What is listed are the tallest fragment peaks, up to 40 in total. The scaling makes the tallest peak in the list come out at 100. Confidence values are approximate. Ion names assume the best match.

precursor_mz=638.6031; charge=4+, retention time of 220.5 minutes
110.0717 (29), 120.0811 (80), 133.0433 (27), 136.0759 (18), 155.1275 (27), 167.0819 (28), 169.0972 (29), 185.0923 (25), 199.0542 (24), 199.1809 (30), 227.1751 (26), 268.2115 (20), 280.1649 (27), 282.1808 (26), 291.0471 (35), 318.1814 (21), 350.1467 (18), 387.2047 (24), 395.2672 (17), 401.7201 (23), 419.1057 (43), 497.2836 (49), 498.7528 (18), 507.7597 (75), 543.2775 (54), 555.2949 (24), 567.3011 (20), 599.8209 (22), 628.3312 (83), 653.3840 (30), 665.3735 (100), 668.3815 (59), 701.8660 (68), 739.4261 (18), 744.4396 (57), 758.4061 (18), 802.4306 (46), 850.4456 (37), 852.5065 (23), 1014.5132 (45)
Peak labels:
497.28,y5
665.37,y7 +PA
802.43,y8 +H
401.72,y8^2
1014.51,y10 +PD
507.76,y10^2
543.28,y11^2 +A
599.82,y12^2 +L
628.33,y13^2 +G
701.87,y14^2 +F
758.41,y15^2 +L
850.45,y17^2 +PS
567.30,y17^3
227.18,b2 +LL
387.20,b3 +C(+57.02)
555.29,b5 +PA
668.38,b6 +I
852.51,b8 +LA
498.75,y10-H2O^2
199.18,a2
167.08,int. PS-H2O
169.10,int. PA
185.09,int. PS
282.18,int. PAI
318.18,int. LFG
350.15,int. PDH
395.27,int. PAIL
110.07,imm(H)
120.08,imm(F)
133.04,imm(C(cam))
Proposed peptide: LLC(+57.02)PAILAPSLFGLAPDHPAPGPAR, very high, 99%
PTMs: carbamidomethylation on C3; Elemental formula: C118H187N31O30S; Mass error: +2.0 ppm; From protein: RAS protein activator like-3 (RASAL3, Q86YV0); Neutral mass: 2550.383 Da

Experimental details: In terms of species, the sample is from Homo sapiens. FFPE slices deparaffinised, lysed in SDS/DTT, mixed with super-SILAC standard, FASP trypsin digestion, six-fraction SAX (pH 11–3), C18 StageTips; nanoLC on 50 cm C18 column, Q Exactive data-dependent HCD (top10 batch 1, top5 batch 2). Conditions of this sample: material: formalin-fixed paraffin-embedded tumor tissue; clinical group: diffuse large B-cell lymphoma; mixed: patient tumor and super-SILAC cell line standard; extract: tryptic peptides, strong anion exchange fractionation. Proteins were subjected to digestion with trypsin. Fragmented using HCD.